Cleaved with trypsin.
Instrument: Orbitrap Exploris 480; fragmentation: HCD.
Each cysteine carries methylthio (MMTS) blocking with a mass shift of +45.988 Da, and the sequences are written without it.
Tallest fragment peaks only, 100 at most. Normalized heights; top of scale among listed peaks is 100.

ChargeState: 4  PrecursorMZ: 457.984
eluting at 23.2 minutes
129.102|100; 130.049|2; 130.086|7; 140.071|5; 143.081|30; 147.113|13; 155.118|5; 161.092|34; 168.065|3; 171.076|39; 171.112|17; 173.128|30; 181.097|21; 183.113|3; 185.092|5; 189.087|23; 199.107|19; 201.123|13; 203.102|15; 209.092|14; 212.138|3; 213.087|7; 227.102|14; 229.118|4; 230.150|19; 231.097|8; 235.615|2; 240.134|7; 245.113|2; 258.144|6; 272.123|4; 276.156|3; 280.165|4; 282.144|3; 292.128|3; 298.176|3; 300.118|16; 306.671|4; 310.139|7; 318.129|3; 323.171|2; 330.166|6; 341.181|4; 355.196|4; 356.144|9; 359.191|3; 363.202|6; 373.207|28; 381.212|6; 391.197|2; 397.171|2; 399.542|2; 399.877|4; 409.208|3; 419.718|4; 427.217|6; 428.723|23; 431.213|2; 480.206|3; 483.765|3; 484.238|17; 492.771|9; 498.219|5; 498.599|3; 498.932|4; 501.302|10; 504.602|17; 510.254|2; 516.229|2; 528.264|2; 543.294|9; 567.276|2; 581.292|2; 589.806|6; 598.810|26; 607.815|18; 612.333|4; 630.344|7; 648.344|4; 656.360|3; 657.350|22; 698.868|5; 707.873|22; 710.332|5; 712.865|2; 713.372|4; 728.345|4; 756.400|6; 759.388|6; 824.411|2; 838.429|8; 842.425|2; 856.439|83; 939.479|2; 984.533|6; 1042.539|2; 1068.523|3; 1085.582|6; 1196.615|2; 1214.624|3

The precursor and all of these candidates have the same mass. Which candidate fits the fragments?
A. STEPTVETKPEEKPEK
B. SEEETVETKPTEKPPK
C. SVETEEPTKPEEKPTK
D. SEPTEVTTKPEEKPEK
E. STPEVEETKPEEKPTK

Best fit: A
Matches among the b and y ions: 21 for A, 3 for B, 2 for C, 14 for D and 4 for E.

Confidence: 0.99
Annotation:
129.102 → y1-H2O+
856.439 → y7+
171.076 → b2-H2O+
161.092 → a2+
173.128 → internal TV-CO
373.207 → y3+
598.810 → y10-H2O++
428.723 → y7++
189.087 → b2+
657.350 → y11++
707.873 → y12++
181.097 → internal PT-H2O
199.107 → internal PT
230.150 → internal TK
607.815 → y10++
171.112 → internal PT-CO
504.602 → y13+++
484.238 → internal KPEE
300.118 → b3-H2O+
203.102 → internal TE-CO
209.092 → internal EP-H2O
227.102 → internal EP
147.113 → y1+
201.123 → internal TV
501.302 → y4+
356.144 → internal PEE
543.294 → y9++
492.771 → y8++
838.429 → y7-H2O+
231.097 → internal TE
130.086 → y1-NH3+
630.344 → y5+
213.087 → internal TE-H2O
258.144 → y2-H2O+
330.166 → internal TVE
759.388 → y6+
756.400 → y13++
984.533 → y8+
427.217 → internal EPTV
1085.582 → y9+
498.219 → b5-H2O+
698.868 → y12-H2O++
710.332 → internal PEEKPE
280.165 → internal PTV-H2O
612.333 → y5-H2O+
306.671 → y5-H2O++
229.118 → internal VE
355.196 → y3-H2O+
341.181 → internal ETK-H2O
419.718 → y7-H2O++
648.344 → y11-H2O++
1214.624 → y10+
212.138 → internal TK-H2O
318.129 → b3+
276.156 → y2+
298.176 → internal PTV
656.360 → internal PTVETK
483.765 → y8-H2O++
359.191 → internal ETK
183.113 → internal TV-H2O
431.213 → internal TVET
528.264 → internal PTVET
397.171 → b4-H2O+
516.229 → b5+
1196.615 → y10-H2O+
581.292 → internal PEEKP